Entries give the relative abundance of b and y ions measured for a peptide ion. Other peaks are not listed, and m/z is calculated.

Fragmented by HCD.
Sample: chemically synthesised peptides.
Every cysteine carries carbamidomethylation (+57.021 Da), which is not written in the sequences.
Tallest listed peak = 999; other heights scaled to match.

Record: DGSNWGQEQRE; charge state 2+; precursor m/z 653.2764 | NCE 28
    746.34; 999 y6+
    932.42; 340 y7+
    561.26; 220 y4+
    432.22; 190 y3+
    148.06; 160 y1+
    689.32; 160 y5+
    304.16; 130 y2+
    560.21; 130 b5+
    374.13; 120 b4+
    173.06; 90 b2+
    260.09; 80 b3+
    1046.46; 80 y8+
    466.71; 60 y7++
    567.25; 30 y9++
    523.74; 20 y8++
    579.75; 20 b10++
    617.23; 20 b6+
    595.76; 10 y10++

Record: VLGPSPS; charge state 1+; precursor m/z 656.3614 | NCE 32
    203.10; 999 y2+
    444.21; 420 y5+
    387.19; 230 y4+
    454.27; 120 b5+
    557.29; 90 y6+
    213.16; 70 b2+
    290.13; 70 y3+
    270.18; 60 b3+

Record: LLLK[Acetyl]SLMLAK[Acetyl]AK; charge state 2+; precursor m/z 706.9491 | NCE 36
    903.53; 999 y8+
    227.18; 849 b2+
    388.26; 460 y3+
    459.29; 460 y4+
    703.42; 410 y6+
    1073.64; 410 y9+
    572.38; 340 y5+
    816.50; 320 y7+
    1186.72; 220 y10+
    218.15; 160 y2+
    340.26; 80 b3+
    147.11; 70 y1+
    537.32; 70 y9++
    510.36; 30 b4+
    593.87; 10 y10++

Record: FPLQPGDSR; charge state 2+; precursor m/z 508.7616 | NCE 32
    531.25; 999 y5+
    262.15; 599 y2+
    772.39; 350 y7+
    659.31; 290 y6+
    435.23; 280 y8++
    245.13; 250 b2+
    486.27; 150 b4+
    175.12; 120 y1+
    869.45; 100 y8+
    358.21; 90 b3+
    755.37; 60 b7+
    434.20; 40 y4+
    266.13; 30 y5++
    377.18; 20 y3+
    330.16; 10 y6++

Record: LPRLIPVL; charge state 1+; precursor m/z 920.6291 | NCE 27
    807.55; 999 y7+
    593.41; 579 b5+
    710.49; 430 y6+
    789.53; 270 b7+
    367.25; 140 b3+
    328.22; 130 y3+
    480.33; 120 b4+

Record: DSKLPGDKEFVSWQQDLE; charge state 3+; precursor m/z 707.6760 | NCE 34
    148.06; 999 y1+
    444.25; 739 b4+
    261.14; 559 y2+
    331.16; 260 b3+
    930.94; 110 b16++
    745.37; 100 b13++
    652.33; 80 b12++
    809.40; 70 b14++
    357.18; 60 b7++
    559.28; 60 b10++
    504.23; 50 y4+
    608.81; 50 b11++
    713.35; 50 b7+
    203.07; 40 b2+
    1216.62; 40 b11+
    376.17; 30 y3+
    632.29; 30 y5+
    873.43; 30 b15++
    1303.65; 30 b12+
    485.75; 20 b9++
    541.30; 20 b5+
    598.32; 20 b6+
    841.44; 20 b8+
    970.48; 20 b9+
    1117.55; 20 b10+
    987.48; 10 b17++

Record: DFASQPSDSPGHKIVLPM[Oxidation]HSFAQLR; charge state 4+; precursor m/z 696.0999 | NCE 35
    263.10; 999 b2+
    551.78; 450 y9++
    334.14; 440 b3+
    721.40; 320 y6+
    745.06; 280 y20+++
    175.12; 240 y1+
    429.73; 180 y7++
    634.37; 180 y5+
    858.46; 180 y7+
    1102.55; 130 y9+
    608.32; 100 y10++
    421.17; 90 b4+
    1117.08; 80 y20++
    487.30; 70 y4+
    924.01; 60 y16++
    645.35; 50 y17+++
    416.26; 40 y3+
    288.20; 30 y2+
    503.25; 30 y8++
    616.34; 30 y16+++
    712.71; 30 y19+++
    714.40; 30 y12++
    967.53; 30 y17++
    1068.55; 30 y19++
    1215.63; 30 y10+
    657.85; 20 y11++
    875.48; 20 y15++
    1005.49; 20 y8+
    1025.04; 20 y18++
    519.30; 10 y13+++
    549.23; 10 b5+

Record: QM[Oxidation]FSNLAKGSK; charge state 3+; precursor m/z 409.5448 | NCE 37
    291.17; 999 y3+
    490.30; 676 y5+
    419.26; 506 y4+
    147.11; 324 y1+
    234.14; 239 y2+
    603.38; 239 y6+
    804.46; 169 y8+
    717.43; 141 y7+
    402.73; 113 y8++
    276.10; 70 b2+
    359.22; 56 y7++
    476.27; 56 y9++
    245.65; 42 y5++
    302.19; 42 y6++
    423.17; 28 b3+
    624.24; 14 b5+

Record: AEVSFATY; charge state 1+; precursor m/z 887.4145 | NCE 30
    201.09; 999 b2+
    283.13; 490 y2+
    300.16; 420 b3+
    387.19; 360 b4+
    534.26; 190 b5+
    605.29; 160 b6+
    182.08; 150 y1+
    706.34; 70 b7+
    354.17; 60 y3+